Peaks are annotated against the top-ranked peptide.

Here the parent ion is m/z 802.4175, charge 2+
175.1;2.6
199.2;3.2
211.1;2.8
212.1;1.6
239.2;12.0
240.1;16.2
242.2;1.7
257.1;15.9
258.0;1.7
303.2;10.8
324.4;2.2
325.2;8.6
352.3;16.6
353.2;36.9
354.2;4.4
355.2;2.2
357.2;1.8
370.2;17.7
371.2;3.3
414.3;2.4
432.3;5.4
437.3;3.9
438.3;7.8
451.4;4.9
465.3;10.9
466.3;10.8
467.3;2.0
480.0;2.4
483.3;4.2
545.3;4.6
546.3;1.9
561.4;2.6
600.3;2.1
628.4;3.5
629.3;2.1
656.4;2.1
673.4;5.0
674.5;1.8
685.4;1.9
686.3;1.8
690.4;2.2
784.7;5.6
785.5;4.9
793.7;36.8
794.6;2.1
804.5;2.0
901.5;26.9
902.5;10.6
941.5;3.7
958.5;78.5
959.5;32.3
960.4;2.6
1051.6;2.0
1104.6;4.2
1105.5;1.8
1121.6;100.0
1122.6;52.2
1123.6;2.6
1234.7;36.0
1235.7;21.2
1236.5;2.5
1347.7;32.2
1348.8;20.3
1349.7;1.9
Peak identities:
* 175.1 = y(1)
* 303.2 = y(2)
* 432.3 = y(3)
* 545.3 = y(4)
* 673.4 = y(5)
* 901.5 = y(7)
* 451.4 = y(7)++
* 958.5 = y(8)
* 480.0 = y(8)++
* 1121.6 = y(9)
* 561.4 = y(9)++
* 1234.7 = y(10)
* 1347.7 = y(11)
* 257.1 = b(2)
* 370.2 = b(3)
* 483.3 = b(4)
* 414.3 = y(3)-H2O
* 656.4 = y(5)-NH3
* 941.5 = y(8)-NH3
* 1104.6 = y(9)-NH3
* 239.2 = b(2)-H2O
* 240.1 = b(2)-NH3
* 352.3 = b(3)-H2O
* 353.2 = b(3)-NH3
* 465.3 = b(4)-H2O
* 628.4 = b(5)-H2O
* 685.4 = b(6)-H2O
* 793.7 = precursor-H2O++
* 354.2 = b(3)-NH3 isotope
* 371.2 = b(3) isotope
* 546.3 = y(4) isotope
* 674.5 = y(5) isotope
* 902.5 = y(7) isotope
* 959.5 = y(8) isotope
* 1105.5 = y(9)-NH3 isotope
* 1122.6 = y(9) isotope
* 1235.7 = y(10) isotope
* 1348.8 = y(11) isotope
Sequence: QQLIYGPMQIEQR
Probability correct: 99%
PTMs: none; Molecular formula: C70H114N20O21S; Backbone bonds with an ion: 10 of 12; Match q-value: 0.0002

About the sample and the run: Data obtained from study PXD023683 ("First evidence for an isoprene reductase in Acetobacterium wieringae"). Sample details: organism: enrichment culture (Acetobacterium wieringae and Comamonas sp.); material: cells; medium: H2/bicarbonate minimal medium; treatment: no isoprene; time: 10 days. The protease used was trypsin. The spectra come from Orbitrap Fusion Lumos, and fragmentation was by HCD. Low-resolution MS/MS; allow 0.5 m/z on fragment masses.